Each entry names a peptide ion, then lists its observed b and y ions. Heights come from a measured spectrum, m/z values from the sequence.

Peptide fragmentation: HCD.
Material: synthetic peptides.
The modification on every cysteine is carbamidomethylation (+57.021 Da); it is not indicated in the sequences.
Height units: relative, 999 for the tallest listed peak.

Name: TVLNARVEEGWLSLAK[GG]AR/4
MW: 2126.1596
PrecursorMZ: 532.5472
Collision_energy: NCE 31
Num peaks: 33
175.1190 50 y1
201.1234 490 b2
244.6506 10 y3^2+
246.1561 120 y2
280.1692 70 y4^2+
314.2074 30 b3
336.7112 90 y5^2+
380.2272 70 y6^2+
436.7693 40 y7^2+
442.2534 10 b8^2+
488.2939 370 y3
499.2875 10 b5
506.7747 10 b9^2+
535.2855 50 b10^2+
559.3311 999 y4
605.3271 50 y15^3+
628.3251 150 b11^2+
643.0218 20 y16^3+
655.3886 30 b6
672.4152 390 y5
684.8671 20 b12^2+
728.3832 20 b13^2+
754.4570 10 b7
759.4471 929 y6
820.4437 20 b15^2+
850.4656 20 y14^2+
872.5312 150 y7
883.4996 30 b8
907.4870 30 y15^2+
1012.5422 30 b9
1013.5632 20 y17^2+
1069.5636 190 b10
1255.6429 90 b11

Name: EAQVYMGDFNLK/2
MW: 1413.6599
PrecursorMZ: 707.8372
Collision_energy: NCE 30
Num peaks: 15
147.1128 50 y1
201.0870 50 b2
260.1969 40 y2
329.1456 519 b3
374.2398 90 y3
428.2140 130 b4
494.2339 20 y8^2+
521.3082 170 y4
591.2773 40 b5
636.3351 60 y5
693.3566 539 y6
824.3971 569 y7
987.4604 999 y8
1086.5288 350 y9
1214.5874 40 y10

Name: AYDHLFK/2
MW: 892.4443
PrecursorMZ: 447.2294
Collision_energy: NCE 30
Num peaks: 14
147.1128 460 y1
235.1077 160 b2
272.6657 70 y4^2+
294.1812 320 y2
330.1792 100 y5^2+
350.1347 40 b3
407.2653 280 y3
411.7109 509 y6^2+
487.1936 250 b4
544.3242 380 y4
600.2776 290 b5
659.3511 999 y5
747.3461 120 b6
822.4145 390 y6

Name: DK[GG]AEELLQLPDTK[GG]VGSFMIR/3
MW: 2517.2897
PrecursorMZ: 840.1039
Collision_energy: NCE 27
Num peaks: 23
175.1190 60 y1
358.1721 130 b2
429.2092 90 b3
521.2642 60 b8^2+
558.2518 80 b4
576.8134 140 y9^2+
653.3439 80 y5
682.8532 999 y11^2+
683.8461 70 b11^2+
710.3654 400 y6
739.3952 300 y12^2+
800.3785 140 b6
803.4245 80 y13^2+
809.4338 300 y7
859.9666 110 y14^2+
913.4625 210 b7
981.0298 140 y16^2+
1041.5211 210 b8
1045.5511 150 y17^2+
1081.0697 250 y18^2+
1154.6052 300 b9
1364.6991 709 y11
1477.7832 130 y12

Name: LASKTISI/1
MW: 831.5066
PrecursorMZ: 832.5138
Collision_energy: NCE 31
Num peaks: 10
185.1284 140 b2
219.1339 40 y2
272.1605 130 b3
400.2554 440 b4
501.3031 999 b5
561.3607 170 y5
614.3872 669 b6
648.3926 190 y6
701.4192 260 b7
719.4298 80 y7

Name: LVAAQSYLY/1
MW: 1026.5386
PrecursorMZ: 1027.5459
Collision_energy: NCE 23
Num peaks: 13
213.1598 40 b2
284.1969 80 b3
295.1652 20 y2
355.2340 110 b4
458.2286 20 y3
483.2926 440 b5
545.2606 70 y4
570.3246 380 b6
673.3192 230 y5
733.3879 879 b7
744.3563 170 y6
815.3934 150 y7
846.4720 999 b8

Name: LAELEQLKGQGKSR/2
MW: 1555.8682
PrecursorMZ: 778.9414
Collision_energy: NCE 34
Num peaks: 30
175.1190 130 y1
185.1284 500 b2
262.1510 110 y2
314.1711 739 b3
380.7249 30 y7^2+
390.2459 40 y3
427.2551 170 b4
437.2669 20 y8^2+
447.2674 180 y4
501.2962 70 y9^2+
556.2977 110 b5
565.8174 150 y10^2+
575.3260 100 y5
622.3595 310 y11^2+
632.3475 999 y6
684.3563 140 b6
686.8808 280 y12^2+
722.3994 280 y13^2+
760.4424 799 y7
797.4404 60 b7
873.5265 529 y8
925.5353 10 b8
982.5568 30 b9
1001.5851 490 y9
1110.6154 20 b10
1130.6277 490 y10
1243.7117 160 y11
1295.7318 10 b12
1372.7543 90 y12
1443.7914 20 y13

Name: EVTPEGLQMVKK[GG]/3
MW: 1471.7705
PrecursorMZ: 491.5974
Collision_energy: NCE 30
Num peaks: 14
229.1183 320 b2
261.1557 240 y1
330.1660 60 b3
374.2127 30 y5^2+
389.2507 330 y2
459.2655 110 y7^2+
488.3191 200 y3
572.3132 999 y9^2+
619.3596 320 y4
622.8370 280 y10^2+
747.4182 170 y5
860.5023 80 y6
917.5237 260 y7
1046.5663 110 y8

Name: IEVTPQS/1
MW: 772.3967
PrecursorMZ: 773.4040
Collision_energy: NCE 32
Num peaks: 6
234.1084 100 y2
243.1339 250 b2
331.1612 999 y3
342.2024 90 b3
432.2089 140 y4
443.2500 70 b4

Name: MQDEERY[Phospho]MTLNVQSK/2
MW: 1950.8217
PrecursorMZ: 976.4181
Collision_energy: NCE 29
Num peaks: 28
147.1128 180 y1
234.1448 999 y2
260.1064 190 b2
362.2034 779 y3
375.1333 100 b3
461.2718 370 y4
504.1759 50 b4
516.6783 80 b7^2+
575.3148 529 y5
582.1985 50 b8^2+
632.7224 300 b9^2+
633.2184 160 b5
660.3125 60 y10^2+
688.3988 190 y6
689.2643 100 b10^2+
724.8338 60 y11^2+
746.2858 509 b11^2+
789.3196 320 b6
795.8201 440 b12^2+
846.8686 200 y13^2+
920.4870 60 y8
1032.3492 60 b7
1163.3898 320 b8
1264.4374 270 b9
1377.5215 480 b10
1491.5645 350 b11
1590.6328 360 b12
1718.6914 160 b13